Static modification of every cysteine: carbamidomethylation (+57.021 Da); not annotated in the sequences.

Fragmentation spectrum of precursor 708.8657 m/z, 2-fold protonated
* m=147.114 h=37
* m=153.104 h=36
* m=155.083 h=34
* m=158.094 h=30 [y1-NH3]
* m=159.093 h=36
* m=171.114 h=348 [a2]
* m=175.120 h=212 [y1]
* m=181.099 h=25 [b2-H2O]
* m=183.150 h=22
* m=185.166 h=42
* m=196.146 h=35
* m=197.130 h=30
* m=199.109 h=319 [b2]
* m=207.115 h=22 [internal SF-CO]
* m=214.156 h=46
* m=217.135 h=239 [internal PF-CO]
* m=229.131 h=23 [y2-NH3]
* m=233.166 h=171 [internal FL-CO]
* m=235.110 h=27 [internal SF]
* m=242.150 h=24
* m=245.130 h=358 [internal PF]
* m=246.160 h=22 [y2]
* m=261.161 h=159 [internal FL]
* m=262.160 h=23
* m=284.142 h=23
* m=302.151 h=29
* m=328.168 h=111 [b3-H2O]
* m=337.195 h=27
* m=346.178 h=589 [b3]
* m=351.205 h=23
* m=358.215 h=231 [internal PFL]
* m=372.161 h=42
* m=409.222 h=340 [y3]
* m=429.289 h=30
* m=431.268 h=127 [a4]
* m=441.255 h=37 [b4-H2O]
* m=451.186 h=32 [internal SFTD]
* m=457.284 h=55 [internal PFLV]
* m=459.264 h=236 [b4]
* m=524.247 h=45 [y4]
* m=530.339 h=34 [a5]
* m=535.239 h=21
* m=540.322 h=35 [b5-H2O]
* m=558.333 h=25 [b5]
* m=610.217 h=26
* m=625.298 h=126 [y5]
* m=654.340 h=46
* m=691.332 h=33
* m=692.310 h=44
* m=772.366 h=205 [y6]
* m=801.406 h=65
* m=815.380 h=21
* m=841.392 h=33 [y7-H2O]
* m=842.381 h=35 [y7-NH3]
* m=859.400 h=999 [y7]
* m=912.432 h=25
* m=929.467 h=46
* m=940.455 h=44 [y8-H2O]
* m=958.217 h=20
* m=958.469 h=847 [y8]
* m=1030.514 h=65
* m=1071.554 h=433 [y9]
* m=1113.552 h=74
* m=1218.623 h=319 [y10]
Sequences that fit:
* TPFLVSFTDYAR: firm
Elemental formula: C67H97N15O19; Calculated mass: 1415.7085 Da; Precursor error: +5.9 ppm; Bond coverage: 10 of 11; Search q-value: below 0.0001; From protein: acetyl-CoA C-acyltransferase (A0A8R2R375); Protein's organism: Bombyx mori; Measured neutral mass: 1415.717 Da
Probably mixed in: QIM(+15.99)TQFFNFAR (2+), giving b2 242.150, y5 654.340, y6 801.406, b7 912.432, y7 929.467, y8 1030.514

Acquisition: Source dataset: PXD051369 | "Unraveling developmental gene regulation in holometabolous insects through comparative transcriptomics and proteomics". Taxonomy: Bombyx mori. Sample conditions: material: whole animal; time: egg, freshly laid (white); stage: egg. Digestion: trypsin. The peptide ions were fragmented by HCD; the mass spectrometer was Orbitrap Exploris 480.